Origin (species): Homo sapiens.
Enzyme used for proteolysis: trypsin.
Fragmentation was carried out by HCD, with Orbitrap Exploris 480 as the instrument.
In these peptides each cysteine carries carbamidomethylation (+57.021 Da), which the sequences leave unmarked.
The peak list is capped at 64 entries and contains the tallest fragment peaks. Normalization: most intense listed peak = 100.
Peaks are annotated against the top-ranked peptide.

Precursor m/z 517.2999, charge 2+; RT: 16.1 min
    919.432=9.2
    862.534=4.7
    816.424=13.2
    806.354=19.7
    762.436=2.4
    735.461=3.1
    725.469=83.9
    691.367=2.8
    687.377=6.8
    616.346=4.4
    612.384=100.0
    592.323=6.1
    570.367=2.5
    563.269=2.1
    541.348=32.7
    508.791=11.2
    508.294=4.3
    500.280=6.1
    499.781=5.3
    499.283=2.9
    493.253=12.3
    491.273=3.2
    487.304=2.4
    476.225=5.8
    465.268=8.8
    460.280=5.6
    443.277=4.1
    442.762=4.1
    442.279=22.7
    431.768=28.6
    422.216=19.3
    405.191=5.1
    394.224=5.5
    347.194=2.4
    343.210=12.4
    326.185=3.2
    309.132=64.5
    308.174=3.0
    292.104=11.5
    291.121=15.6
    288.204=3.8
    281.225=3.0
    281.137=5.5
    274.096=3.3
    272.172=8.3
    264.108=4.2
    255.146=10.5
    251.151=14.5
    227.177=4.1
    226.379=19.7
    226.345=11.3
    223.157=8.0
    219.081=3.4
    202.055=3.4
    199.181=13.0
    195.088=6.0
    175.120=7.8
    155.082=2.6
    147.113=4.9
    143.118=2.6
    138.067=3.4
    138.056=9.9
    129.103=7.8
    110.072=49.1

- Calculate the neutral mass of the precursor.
  Subtract 1.00728 from the m/z and multiply the result by 2: 1032.585 Da.

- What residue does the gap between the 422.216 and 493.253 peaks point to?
  Delta = 71.037; match: alanine (A) (residue mass 71.037).

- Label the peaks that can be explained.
  175.120 (y1), 272.172 (y2), 343.210 (y3), 442.279 (y4), 541.348 (y5), 612.384 (y6), 725.469 (y7), 862.534 (y8), 431.768 (y8(2+)), 460.280 (y9(2+)), 309.132 (b3), 422.216 (b4), 493.253 (b5), 592.323 (b6), 762.436 (b8), 255.146 (y2-17), 326.185 (y3-17), 291.121 (b3-18), 292.104 (b3-17), 405.191 (b4-17), 476.225 (b5-17), 281.137 (a3), 394.224 (a4), 508.294 (p-18(2+)), 508.791 (p-17(2+)), 195.088 (int. GH), 223.157 (int. HL-28), 251.151 (int. HL), 308.174 (int. GHL), 110.072 (Imm-H)

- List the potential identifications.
  NGHLAVVAPR (99%)
Probable second peptide in the scan: AM[Oxidation]EAEAAGLR (2+), giving 219.081 (b2), 288.204 (y2), 487.304 (y5), 616.346 (y6), 687.377 (y7), 816.424 (y8)